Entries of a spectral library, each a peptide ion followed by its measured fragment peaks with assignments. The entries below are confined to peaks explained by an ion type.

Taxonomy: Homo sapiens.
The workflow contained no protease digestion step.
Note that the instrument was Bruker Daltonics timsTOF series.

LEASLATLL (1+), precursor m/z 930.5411
668.354 (100) "b7-H2O", 686.363 (61) "b7", 781.439 (60) "b8-H2O", 496.272 (56) "b5-H2O", 383.188 (45) "b4-H2O"
799.448 (38) "b8", 557.319 (35) "a6", 401.209 (24) "b4", 514.285 (21) "b5", 486.292 (19) "a5"
567.306 (17) "b6-H2O", 771.456 (16) "a8", 658.375 (14) "a7", 585.319 (12) "b6"
Estimated confidence: 99%

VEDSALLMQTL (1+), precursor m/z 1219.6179
728.378 (100) "b7", 615.295 (66) "b6", 987.476 (48) "b9", 859.413 (41) "b8", 587.299 (25) "y5-H2O"
502.204 (20) "b5", 718.405 (19) "y6", 710.351 (19) "b7-H2O", 876.453 (17) "y8", 991.538 (15) "y9"
1071.526 (15) "b10-NH3", 969.466 (13) "b9-H2O", 474.233 (13) "y4-H2O", 1202.601 (13) "parent-NH3", 403.139 (13) "int(EDSA)"
605.324 (12) "y5", 597.285 (10) "b6-H2O", 492.240 (9) "y4"
Estimated confidence: 98%

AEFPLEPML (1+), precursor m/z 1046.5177
687.330 (100) "b6", 699.370 (81) "y6", 340.180 (45) "int(PLE)", 846.436 (33) "y7", 659.334 (27) "a6"
487.250 (27) "int(EFPL)", 360.189 (24) "y3", 558.285 (18) "b5", 445.206 (15) "b4", 530.291 (8) "a5"
915.435 (7) "b8", 348.152 (7) "b3", 358.145 (6) "int(EPM)", 669.320 (6) "b6-H2O", 681.349 (5) "y6-H2O"
489.234 (4) "y4", 263.136 (3) "y2", 471.232 (3) "y4-H2O", 784.388 (3) "b7"
Estimated confidence: 99%

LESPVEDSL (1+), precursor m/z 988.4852
659.319 (100) "y6", 746.352 (61) "y7", 528.223 (45) "int(PVEDS)", 857.381 (32) "b8", 441.193 (26) "int(PVED)"
770.349 (25) "b7", 655.322 (24) "b6", 526.283 (22) "b5", 641.310 (14) "y6-H2O", 728.341 (14) "y7-H2O"
970.457 (12) "parent-H2O", 752.343 (10) "b7-H2O", 637.319 (10) "b6-H2O", 413.198 (10) "int(ESPV)", 463.200 (8) "y4"
498.285 (7) "a5", 508.268 (6) "b5-H2O", 330.158 (6) "b3", 332.103 (5) "int(EDS)", 326.168 (4) "int(PVE)"
427.212 (4) "b4", 445.189 (4) "y4-H2O", 284.155 (3) "int(SPV)", 829.395 (3) "a8", 742.359 (3) "a7"
219.131 (2) "y2", 215.135 (2) "a2"
Estimated confidence: 99%

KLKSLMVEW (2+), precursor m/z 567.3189
929.545 (100) "b8", 1133.636 (58) "parent", 800.499 (56) "b7", 701.434 (32) "b6", 316.120 (20) "y2-H2O"
772.511 (15) "a7", 783.465 (13) "b7-NH3", 570.393 (12) "b5", 370.274 (11) "b3", 911.514 (9) "b8-H2O"
901.535 (8) "a8", 431.226 (7) "int(SLMV)", 465.274 (6) "b8++", 892.450 (6) "y7", 334.137 (4) "y2"
1005.526 (3) "y8", 564.249 (3) "y4"
Estimated confidence: 99%

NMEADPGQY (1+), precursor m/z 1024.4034
464.212 (100) "y4", 579.242 (35) "y5", 843.323 (25) "b8", 447.183 (24) "y4-NH3", 543.181 (23) "b5-H2O"
715.270 (20) "b7", 561.215 (19) "b5", 910.367 (17) "y8", 1006.372 (15) "parent-H2O", 893.328 (13) "y8-NH3"
446.165 (11) "b4"
Estimated confidence: 99%